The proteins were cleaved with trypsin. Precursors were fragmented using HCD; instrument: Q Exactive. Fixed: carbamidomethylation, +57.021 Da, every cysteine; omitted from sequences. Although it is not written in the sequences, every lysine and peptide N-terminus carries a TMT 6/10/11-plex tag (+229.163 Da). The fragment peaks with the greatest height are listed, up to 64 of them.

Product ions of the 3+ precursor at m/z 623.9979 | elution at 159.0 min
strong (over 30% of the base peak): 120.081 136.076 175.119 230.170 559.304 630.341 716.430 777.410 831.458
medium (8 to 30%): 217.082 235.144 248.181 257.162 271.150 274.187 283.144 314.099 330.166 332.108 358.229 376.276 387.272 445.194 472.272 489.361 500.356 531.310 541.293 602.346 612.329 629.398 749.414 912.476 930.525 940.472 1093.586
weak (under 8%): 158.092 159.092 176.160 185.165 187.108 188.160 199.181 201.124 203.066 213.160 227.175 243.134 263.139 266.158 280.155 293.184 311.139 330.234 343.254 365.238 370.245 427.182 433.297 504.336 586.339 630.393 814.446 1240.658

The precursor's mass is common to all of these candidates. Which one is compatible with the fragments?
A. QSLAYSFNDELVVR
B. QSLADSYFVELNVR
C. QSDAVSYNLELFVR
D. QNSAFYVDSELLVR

Answer: D (QNSAFYVDSELLVR). Ion matches (b and y): 3 for A, 4 for B, 3 for C and 16 for D.

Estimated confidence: 90%
Fragment ions:
| m/z | ion |
|---|---|
| 120.081 | imm F |
| 136.076 | imm Y |
| 158.092 | y1-NH3 |
| 175.119 | y1 |
| 185.165 | int. LV-CO |
| 199.181 | int. LL-CO |
| 203.066 | int. DS |
| 213.160 | int. LV |
| 217.082 | int. SE |
| 227.175 | int. LL |
| 230.170 | intact tag |
| 235.144 | int. YV-CO |
| 243.134 | int. EL |
| 257.162 | y2-NH3 |
| 263.139 | int. YV |
| 274.187 | y2 |
| 283.144 | int. FY-CO |
| 311.139 | int. FY |
| 314.099 | int. DSE-H2O |
| 330.166 | int. SEL |
| 330.234 | a1 |
| 332.108 | int. DSE |
| 358.229 | b1 |
| 370.245 | y3-NH3 |
| 387.272 | y3 |
| 445.194 | int. DSEL |
| 472.272 | b2 |
| 500.356 | y4 |
| 531.310 | a3 |
| 541.293 | b3-H2O |
| 559.304 | b3 |
| 602.346 | a4 |
| 612.329 | b4-H2O |
| 629.398 | y5 |
| 630.341 | b4 |
| 716.430 | y6 |
| 749.414 | a5 |
| 777.410 | b5 |
| 831.458 | y7 |
| 912.476 | a6 |
| 930.525 | y8 |
| 940.472 | b6 |
| 1093.586 | y9 |
| 1240.658 | y10 |